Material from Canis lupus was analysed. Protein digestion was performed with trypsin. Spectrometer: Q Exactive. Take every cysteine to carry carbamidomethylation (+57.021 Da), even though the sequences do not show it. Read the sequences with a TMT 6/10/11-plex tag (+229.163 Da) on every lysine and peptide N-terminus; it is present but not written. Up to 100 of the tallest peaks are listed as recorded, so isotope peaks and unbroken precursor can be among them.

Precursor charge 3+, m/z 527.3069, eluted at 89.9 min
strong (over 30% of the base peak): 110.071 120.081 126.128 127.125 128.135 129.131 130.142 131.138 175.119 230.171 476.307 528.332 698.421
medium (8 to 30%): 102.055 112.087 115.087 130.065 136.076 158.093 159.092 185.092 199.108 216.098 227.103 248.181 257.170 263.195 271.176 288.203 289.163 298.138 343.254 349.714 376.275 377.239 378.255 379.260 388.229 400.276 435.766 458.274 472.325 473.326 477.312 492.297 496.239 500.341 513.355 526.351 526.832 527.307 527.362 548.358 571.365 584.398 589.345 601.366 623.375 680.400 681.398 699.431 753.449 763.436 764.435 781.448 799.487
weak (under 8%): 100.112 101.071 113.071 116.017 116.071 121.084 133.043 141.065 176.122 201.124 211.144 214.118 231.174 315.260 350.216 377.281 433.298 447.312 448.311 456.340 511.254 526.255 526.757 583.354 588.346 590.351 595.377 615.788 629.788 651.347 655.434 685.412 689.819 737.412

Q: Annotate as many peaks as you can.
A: imm(E) (102.055), imm(R-NH3) (112.087), imm(F) (120.081), imm(F) M+1 (121.084), reporter (126.128), reporter (127.125), reporter (128.135), reporter (129.131), reporter (130.142), reporter (131.138), y(1)-NH3 (158.093), y(1) (175.119), y(1) M+1 (176.122), whole tag (230.171), whole tag M+1 (231.174), y(2)-NH3 (271.176), y(2) (288.203), PEA internal (298.138), y(6)²⁺ (349.714), y(6)²⁺ M+1 (350.216), b(1) (377.239), a(2) (448.311), y(4) (472.325), y(4) M+1 (473.326), b(2) (476.307), b(2) M+1 (477.312), precursor³⁺ (527.307), y(5)-H2O (583.354), a(3) (595.377), y(5) (601.366), b(3) (623.375), b(4) (680.400), b(4) M+1 (681.398), y(6) (698.421), a(5) (753.449), b(5)-H2O (763.436), b(5)-H2O M+1 (764.435), b(5) (781.448)

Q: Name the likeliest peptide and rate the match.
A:
1. FVFGTTPEAILR: confident, 99%

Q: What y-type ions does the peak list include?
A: y1, y2, y4, y5 and y6.

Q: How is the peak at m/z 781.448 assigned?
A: Ion b(5) is the peak at m/z 781.448: the first 5 residues (FVFGT), charge 1+.